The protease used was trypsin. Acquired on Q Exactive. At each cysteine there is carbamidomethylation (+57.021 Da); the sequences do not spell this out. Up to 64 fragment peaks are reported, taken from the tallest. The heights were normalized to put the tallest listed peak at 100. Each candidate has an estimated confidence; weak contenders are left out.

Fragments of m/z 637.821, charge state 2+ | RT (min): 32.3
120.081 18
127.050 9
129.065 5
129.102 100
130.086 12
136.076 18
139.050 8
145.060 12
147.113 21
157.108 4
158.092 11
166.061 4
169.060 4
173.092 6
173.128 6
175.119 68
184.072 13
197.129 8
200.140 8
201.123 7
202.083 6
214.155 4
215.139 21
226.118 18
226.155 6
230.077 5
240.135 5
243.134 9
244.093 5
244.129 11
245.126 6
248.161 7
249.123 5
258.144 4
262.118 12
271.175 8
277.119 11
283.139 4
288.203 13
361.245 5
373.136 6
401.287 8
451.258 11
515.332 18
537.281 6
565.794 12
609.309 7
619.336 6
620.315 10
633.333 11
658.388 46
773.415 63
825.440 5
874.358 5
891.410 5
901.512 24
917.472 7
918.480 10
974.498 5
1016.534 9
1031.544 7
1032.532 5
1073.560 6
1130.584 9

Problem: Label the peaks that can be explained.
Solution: 175.12 = y1 | 288.20 = y2 | 401.29 = y3 | 515.33 = y4 | 658.39 = y5 | 773.42 = y6 | 901.51 = y7 | 451.26 = y7^2+ | 1016.53 = y8 | 1073.56 = y9 | 537.28 = y9^2+ | 1130.58 = y10 | 565.79 = y10^2+ | 609.31 = y11^2+ | 145.06 = b2 | 202.08 = b3 | 874.36 = b9 | 157.11 = y1-H2O | 158.09 = y1-NH3 | 271.18 = y2-NH3 | 127.05 = b2-H2O | 184.07 = b3-H2O | 230.08 = int(GGD) | 244.13 = int(DK) | 373.14 = int(DE(+14.02)N)

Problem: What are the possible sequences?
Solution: GSGGDKDE(+14.02)NILR (90%)

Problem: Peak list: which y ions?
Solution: y1, y2, y3, y4, y5, y6, y7, y8, y9, y10 and y11.

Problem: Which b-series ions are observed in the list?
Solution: b2, b3 and b9.

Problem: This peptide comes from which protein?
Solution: Phosphate acetyltransferase (pta, Q73RP3), residues 215 to 226.